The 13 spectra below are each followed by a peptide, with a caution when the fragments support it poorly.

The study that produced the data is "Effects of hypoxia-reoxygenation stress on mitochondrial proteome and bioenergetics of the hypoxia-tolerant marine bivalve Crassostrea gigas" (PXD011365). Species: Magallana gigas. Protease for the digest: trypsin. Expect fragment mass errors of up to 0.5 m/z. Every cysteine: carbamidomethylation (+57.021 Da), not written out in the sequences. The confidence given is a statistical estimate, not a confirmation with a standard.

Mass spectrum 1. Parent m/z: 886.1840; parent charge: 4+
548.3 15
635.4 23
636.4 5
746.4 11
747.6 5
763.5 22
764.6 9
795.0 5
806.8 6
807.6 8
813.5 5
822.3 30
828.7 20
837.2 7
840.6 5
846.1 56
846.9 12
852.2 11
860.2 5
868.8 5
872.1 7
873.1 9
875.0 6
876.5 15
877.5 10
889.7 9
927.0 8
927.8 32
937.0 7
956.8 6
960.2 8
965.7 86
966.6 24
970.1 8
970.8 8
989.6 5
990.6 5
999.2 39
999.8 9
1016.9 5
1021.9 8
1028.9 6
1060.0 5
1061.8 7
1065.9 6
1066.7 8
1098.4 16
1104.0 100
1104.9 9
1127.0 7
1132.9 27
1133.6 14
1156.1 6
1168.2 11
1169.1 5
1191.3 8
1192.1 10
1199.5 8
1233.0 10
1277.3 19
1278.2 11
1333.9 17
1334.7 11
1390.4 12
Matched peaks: [(548.3, "y5"), (763.5, "y7"), (876.5, "y8"), (989.6, "y9"), (965.7, "b17^2"), (1098.4, "b20^2"), (1191.3, "b21^2"), (1277.3, "b23^2"), (1333.9, "b24^2"), (889.7, "b24^3"), (1390.4, "b25^2"), (970.1, "b26^3"), (999.2, "b27^3"), (1132.9, "b31^3"), (746.4, "y7-17"), (635.4, "y6 or b5"), (747.6, "y7-17 13C"), (764.6, "y7 13C"), (877.5, "y8 13C")]
Top candidate: HNFHVGFNQETGDFEGLPPAWTALLQSSNISK
Assignment confidence: high
Close rivals: n/a
Molecular formula: C160H233N43O49
Precursor mass error: +0.2 ppm
Backbone bonds with an ion: 9 of 31

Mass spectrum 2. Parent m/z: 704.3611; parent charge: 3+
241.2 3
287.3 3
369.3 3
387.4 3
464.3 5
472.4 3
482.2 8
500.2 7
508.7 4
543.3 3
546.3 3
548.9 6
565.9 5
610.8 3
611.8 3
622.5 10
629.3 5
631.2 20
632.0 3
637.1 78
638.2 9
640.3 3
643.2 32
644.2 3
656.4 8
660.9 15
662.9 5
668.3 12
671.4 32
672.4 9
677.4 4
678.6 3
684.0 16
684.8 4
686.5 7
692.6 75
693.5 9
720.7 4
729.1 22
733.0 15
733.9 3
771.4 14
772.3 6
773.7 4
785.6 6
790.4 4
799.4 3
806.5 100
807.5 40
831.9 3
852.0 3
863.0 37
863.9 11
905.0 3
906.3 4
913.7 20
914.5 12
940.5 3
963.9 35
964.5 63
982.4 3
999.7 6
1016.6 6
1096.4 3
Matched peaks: [(610.8, "y10^2"), (733.0, "y12^2"), (806.5, "y13^2"), (863.0, "y14^2"), (913.7, "y15^2"), (963.9, "y16^2"), (643.2, "y16^3"), (999.7, "y17^2"), (387.4, "b4"), (500.2, "b5"), (482.2, "b5-18"), (629.3, "b6-18")]
Top candidate: LATTLFEDCTTVDDLLKR
Assignment confidence: very high
Close rivals: n/a
Molecular formula: C91H151N23O32S
Precursor mass error: -0.1 ppm
Backbone bonds with an ion: 7 of 17

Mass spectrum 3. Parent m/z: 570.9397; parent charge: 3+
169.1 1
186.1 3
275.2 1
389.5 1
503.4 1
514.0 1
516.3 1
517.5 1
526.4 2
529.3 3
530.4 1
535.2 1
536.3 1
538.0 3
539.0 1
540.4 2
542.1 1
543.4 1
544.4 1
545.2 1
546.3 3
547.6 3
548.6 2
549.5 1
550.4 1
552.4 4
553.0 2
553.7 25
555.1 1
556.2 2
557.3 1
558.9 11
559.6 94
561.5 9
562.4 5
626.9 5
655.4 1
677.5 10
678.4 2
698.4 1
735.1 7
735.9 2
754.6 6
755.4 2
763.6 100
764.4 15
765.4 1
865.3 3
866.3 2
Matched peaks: [(529.3, "y5"), (626.9, "y11^2"), (677.5, "y12^2"), (735.1, "y13^2"), (763.6, "y14^2"), (186.1, "b2"), (754.6, "y14-18^2")]
Top candidate: GQGDTNSQEQHPVVSK
Assignment confidence: high
Close rivals: n/a
Molecular formula: C69H111N23O28
Precursor mass error: +0.2 ppm
Backbone bonds with an ion: 5 of 15

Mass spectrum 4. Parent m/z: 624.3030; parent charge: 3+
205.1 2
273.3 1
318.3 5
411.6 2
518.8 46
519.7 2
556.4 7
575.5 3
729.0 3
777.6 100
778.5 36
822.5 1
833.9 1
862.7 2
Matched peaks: [(729.0, "y14^2"), (777.6, "y15^2"), (518.8, "y15^3"), (556.4, "y16^3"), (205.1, "b2"), (318.3, "b3")]
Top candidate: FGIPMGYGGPHAGFFSTK
Assignment confidence: low
Close rivals: n/a

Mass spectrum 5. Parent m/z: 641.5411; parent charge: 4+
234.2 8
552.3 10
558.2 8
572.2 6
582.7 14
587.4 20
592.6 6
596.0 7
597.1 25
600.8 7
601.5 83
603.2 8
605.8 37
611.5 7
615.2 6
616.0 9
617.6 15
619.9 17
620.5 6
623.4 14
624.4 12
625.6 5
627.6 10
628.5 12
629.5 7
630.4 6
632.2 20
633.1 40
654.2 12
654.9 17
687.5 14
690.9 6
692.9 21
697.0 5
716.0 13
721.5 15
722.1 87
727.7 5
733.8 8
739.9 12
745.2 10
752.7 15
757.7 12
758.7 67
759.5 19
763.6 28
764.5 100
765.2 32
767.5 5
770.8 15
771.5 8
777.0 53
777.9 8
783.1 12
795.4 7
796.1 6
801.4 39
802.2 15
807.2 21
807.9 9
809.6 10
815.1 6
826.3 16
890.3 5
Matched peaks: [(687.5, "y12^2"), (745.2, "y13^2"), (809.6, "y14^2"), (692.9, "y18^3"), (722.1, "y19^3"), (764.5, "y20^3"), (826.3, "y22^3"), (603.2, "b6"), (596.0, "b11^2"), (763.6, "b21^3")]
Top candidate: SGQQSDSQKEDTEVTKEHSGEEK
Assignment confidence: very high
Close rivals: n/a
Molecular formula: C101H163N31O47
Precursor mass error: +1.4 ppm
Backbone bonds with an ion: 9 of 22

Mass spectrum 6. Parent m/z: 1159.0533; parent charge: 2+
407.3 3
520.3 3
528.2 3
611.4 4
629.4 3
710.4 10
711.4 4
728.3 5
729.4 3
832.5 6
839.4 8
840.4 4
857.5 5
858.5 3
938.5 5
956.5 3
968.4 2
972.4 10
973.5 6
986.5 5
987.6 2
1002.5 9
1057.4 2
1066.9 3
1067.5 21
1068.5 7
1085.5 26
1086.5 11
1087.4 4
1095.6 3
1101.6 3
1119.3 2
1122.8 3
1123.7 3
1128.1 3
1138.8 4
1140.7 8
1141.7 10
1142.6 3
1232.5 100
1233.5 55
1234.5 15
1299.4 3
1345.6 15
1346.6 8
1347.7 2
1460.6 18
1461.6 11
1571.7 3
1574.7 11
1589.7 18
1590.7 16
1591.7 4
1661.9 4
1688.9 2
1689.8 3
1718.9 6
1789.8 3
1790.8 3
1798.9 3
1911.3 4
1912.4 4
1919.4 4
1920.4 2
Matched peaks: [(407.3, "y3"), (520.3, "y4"), (1232.5, "y10"), (1345.6, "y11"), (1460.6, "y12"), (1589.7, "y13"), (1688.9, "y14"), (1789.8, "y15"), (1123.7, "y19^2"), (528.2, "b5"), (629.4, "b6"), (728.3, "b7"), (857.5, "b8"), (972.4, "b9"), (1085.5, "b10"), (1571.7, "y13-18"), (611.4, "b6-18"), (710.4, "b7-18"), (839.4, "b8-18"), (1067.5, "b10-18"), (711.4, "b7-18 13C"), (729.4, "b7 13C"), (858.5, "b8 13C"), (973.5, "b9 13C"), (1086.5, "b10 13C"), (1233.5, "y10 13C"), (1346.6, "y11 13C"), (1461.6, "y12 13C"), (1590.7, "y13 13C"), (1689.8, "y14 13C"), (1790.8, "y15 13C")]
Top candidate: AEVVETVEDLPEDEEIIEMK
Assignment confidence: high
Close rivals: n/a
Molecular formula: C99H161N21O40S
Precursor mass error: -0.4 ppm
Backbone bonds with an ion: 9 of 19

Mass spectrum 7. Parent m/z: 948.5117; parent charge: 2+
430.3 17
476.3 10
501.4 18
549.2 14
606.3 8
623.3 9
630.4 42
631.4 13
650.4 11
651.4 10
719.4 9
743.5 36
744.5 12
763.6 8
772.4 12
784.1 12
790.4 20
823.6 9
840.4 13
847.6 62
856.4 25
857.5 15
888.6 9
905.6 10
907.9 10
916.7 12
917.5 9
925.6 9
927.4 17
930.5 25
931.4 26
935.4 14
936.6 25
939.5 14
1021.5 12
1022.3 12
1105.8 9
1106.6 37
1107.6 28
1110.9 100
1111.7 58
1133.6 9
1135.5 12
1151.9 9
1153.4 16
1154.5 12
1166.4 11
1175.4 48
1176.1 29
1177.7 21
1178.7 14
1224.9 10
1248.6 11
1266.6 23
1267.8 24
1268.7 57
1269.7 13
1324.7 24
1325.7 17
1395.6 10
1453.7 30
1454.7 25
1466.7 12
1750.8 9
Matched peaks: [(430.3, "y4"), (501.4, "y5"), (630.4, "y6"), (743.5, "y7"), (856.4, "y8"), (1106.6, "y10"), (1177.7, "y11"), (1324.7, "y12"), (1453.7, "y13"), (784.1, "y14^2"), (840.4, "y15^2"), (719.4, "b6"), (790.4, "b7"), (1153.4, "b10"), (1266.6, "b11"), (1395.6, "b12"), (1466.7, "b13"), (925.6, "y9-18"), (772.4, "b7-18"), (935.4, "b8-18"), (1135.5, "b10-18"), (1248.6, "b11-18"), (939.5, "parent-18^2"), (631.4, "y6 13C"), (744.5, "y7 13C"), (857.5, "y8 13C"), (1107.6, "y10 13C"), (1154.5, "b10 13C"), (1178.7, "y11 13C"), (1325.7, "y12 13C"), (1454.7, "y13 13C")]
Top candidate: DTLIEM(ox)AYSLIEAGLIK
Assignment confidence: high
Close rivals: n/a
Molecular formula: C85H142N18O28S
Precursor mass error: +6.7 ppm
Backbone bonds with an ion: 11 of 16

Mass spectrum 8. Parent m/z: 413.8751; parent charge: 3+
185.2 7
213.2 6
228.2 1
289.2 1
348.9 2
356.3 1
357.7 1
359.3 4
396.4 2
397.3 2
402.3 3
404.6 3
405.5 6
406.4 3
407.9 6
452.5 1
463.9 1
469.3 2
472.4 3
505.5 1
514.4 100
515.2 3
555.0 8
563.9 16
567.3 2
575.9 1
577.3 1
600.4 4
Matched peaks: [(348.9, "y5^2"), (514.4, "y8^2"), (563.9, "y9^2"), (213.2, "b2"), (185.2, "a2")]
Top candidate: IVTDDEEYKK
Assignment confidence: very high
Close rivals: n/a
Molecular formula: C54H86N12O21
Precursor mass error: +0.3 ppm
Backbone bonds with an ion: 3 of 9

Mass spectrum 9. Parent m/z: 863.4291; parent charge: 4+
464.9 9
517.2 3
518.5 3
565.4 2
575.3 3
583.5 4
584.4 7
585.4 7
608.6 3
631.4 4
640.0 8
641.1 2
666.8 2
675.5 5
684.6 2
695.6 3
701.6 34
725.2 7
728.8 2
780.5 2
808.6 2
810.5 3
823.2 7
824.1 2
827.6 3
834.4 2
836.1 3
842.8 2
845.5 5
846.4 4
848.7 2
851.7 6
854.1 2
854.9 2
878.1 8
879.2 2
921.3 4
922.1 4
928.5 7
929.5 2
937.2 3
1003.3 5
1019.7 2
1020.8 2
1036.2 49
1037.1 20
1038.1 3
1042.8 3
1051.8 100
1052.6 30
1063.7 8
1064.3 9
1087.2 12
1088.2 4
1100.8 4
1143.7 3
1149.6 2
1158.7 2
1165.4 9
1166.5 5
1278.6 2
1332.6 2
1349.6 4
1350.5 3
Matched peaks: [(631.4, "y5"), (878.1, "y15^2"), (1051.8, "y18^2"), (701.6, "y18^3"), (1087.2, "y19^2"), (1143.7, "y20^2"), (937.2, "b9"), (1036.2, "b10"), (1165.4, "b11"), (1278.6, "b12"), (1349.6, "b13"), (1332.6, "b13-17"), (1037.1, "b10 13C"), (1166.5, "b11 13C"), (1350.5, "b13 13C")]
Top candidate: YVEDNSTGAVEIAPYSPVSPQEDIEEKDKLK
Assignment confidence: high
Close rivals: n/a
Molecular formula: C151H236N36O56
Precursor mass error: +4.3 ppm
Backbone bonds with an ion: 7 of 30

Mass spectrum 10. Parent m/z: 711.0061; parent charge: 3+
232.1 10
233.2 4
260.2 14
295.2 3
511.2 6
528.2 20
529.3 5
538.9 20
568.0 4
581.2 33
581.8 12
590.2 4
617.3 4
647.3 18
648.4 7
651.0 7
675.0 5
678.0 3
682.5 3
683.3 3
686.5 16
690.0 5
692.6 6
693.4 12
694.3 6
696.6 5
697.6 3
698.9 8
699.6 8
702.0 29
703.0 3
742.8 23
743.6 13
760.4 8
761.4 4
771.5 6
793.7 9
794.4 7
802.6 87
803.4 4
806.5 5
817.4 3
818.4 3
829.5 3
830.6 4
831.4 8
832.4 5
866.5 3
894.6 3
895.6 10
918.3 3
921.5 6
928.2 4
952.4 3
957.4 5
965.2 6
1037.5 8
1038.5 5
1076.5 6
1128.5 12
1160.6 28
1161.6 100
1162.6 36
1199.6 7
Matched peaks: [(590.2, "y4"), (647.3, "y5"), (760.4, "y6"), (831.4, "y7"), (1076.5, "y9"), (538.9, "y9^2"), (802.6, "y14^2"), (528.2, "b5"), (651.0, "b12^2"), (686.5, "b13^2"), (742.8, "b14^2"), (771.5, "b15^2"), (921.5, "b17^2"), (511.2, "b5-17"), (1037.5, "b10-18"), (529.3, "b5 13C"), (648.4, "y5 13C"), (761.4, "y6 13C"), (1038.5, "b10-18 13C")]
Top candidate: NADNIPLM(ox)IGNMAIGNWDR
Assignment confidence: high
Close rivals: n/a
Molecular formula: C90H143N27O29S2
Precursor mass error: -1.0 ppm
Backbone bonds with an ion: 7 of 18

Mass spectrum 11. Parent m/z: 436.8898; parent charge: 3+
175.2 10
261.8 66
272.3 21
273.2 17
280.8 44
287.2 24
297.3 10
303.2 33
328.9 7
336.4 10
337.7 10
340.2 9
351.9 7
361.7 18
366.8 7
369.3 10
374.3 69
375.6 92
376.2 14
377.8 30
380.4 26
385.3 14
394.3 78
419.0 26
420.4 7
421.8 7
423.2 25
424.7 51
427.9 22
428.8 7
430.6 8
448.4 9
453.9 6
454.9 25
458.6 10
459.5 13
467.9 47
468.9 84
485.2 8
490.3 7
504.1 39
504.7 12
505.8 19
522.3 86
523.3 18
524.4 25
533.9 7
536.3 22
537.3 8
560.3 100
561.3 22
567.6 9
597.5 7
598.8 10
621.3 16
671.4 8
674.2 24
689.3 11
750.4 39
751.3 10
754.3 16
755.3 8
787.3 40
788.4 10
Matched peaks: [(175.2, "y1"), (522.3, "y4"), (261.8, "y4^2"), (468.9, "y8^2"), (597.5, "y10^2"), (674.2, "b6"), (787.3, "b7"), (394.3, "b7^2"), (467.9, "b8^2"), (524.4, "b9^2"), (567.6, "b10^2"), (385.3, "b7-18^2"), (458.6, "b8-18^2"), (337.7, "b6^2 or y6-18^2"), (523.3, "y4 13C"), (788.4, "b7 13C")]
Top candidate: DRTDEGIFISR
Assignment confidence: very high
Close rivals: n/a
Molecular formula: C55H89N17O20
Precursor mass error: +0.5 ppm
Backbone bonds with an ion: 7 of 10
Organism: Magallana gigas

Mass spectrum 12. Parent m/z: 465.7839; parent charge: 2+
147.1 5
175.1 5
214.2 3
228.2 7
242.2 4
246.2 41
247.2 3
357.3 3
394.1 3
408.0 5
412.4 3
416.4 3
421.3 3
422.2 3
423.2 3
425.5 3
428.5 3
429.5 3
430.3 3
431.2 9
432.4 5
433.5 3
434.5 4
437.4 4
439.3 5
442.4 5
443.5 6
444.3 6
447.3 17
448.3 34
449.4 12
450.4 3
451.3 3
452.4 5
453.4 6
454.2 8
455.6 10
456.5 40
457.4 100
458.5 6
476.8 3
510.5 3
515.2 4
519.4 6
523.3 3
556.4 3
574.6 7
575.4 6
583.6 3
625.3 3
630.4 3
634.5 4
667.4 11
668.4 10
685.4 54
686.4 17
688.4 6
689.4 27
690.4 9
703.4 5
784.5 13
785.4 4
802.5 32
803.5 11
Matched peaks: [(147.1, "y1"), (246.2, "y2"), (689.4, "y6"), (802.5, "y7"), (242.2, "b2"), (556.4, "b5"), (685.4, "b6"), (784.5, "b7"), (228.2, "y2-18"), (357.3, "y3-18"), (439.3, "b4-18"), (667.4, "b6-18"), (214.2, "a2"), (456.5, "parent-18^2"), (686.4, "b6 13C"), (690.4, "y6 13C"), (803.5, "y7 13C")]
Top candidate: KLNTVEVK
Assignment confidence: very high
Close rivals: n/a
Molecular formula: C41H75N11O13
Precursor mass error: -1.4 ppm
Backbone bonds with an ion: 5 of 7

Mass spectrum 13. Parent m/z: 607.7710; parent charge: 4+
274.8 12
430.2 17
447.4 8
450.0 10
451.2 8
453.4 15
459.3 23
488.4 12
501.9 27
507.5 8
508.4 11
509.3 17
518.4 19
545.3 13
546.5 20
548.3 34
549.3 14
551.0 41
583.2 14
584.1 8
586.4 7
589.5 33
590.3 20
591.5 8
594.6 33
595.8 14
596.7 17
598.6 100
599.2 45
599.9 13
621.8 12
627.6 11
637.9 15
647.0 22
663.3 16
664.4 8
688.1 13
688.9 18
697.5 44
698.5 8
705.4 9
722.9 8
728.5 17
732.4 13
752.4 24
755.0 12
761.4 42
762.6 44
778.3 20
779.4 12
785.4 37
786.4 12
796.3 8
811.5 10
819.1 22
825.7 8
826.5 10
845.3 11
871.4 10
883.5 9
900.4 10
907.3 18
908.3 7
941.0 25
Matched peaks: [(548.3, "y4"), (274.8, "y4^2"), (663.3, "y5"), (778.3, "y6"), (907.3, "y7"), (518.4, "y8^2"), (546.5, "b9^2"), (647.0, "b11^2"), (697.5, "b12^2"), (761.4, "b13^2"), (551.0, "b14^3"), (883.5, "b15^2"), (589.5, "b15^3"), (941.0, "b16^2"), (549.3, "y4 13C"), (664.4, "y5 13C"), (779.4, "y6 13C"), (908.3, "y7 13C")]
Top candidate: REDGNKEFDNSTQEDDPYLR
Assignment confidence: very high
Close rivals: n/a
Molecular formula: C100H150N30O41
Precursor mass error: -1.1 ppm
Backbone bonds with an ion: 7 of 19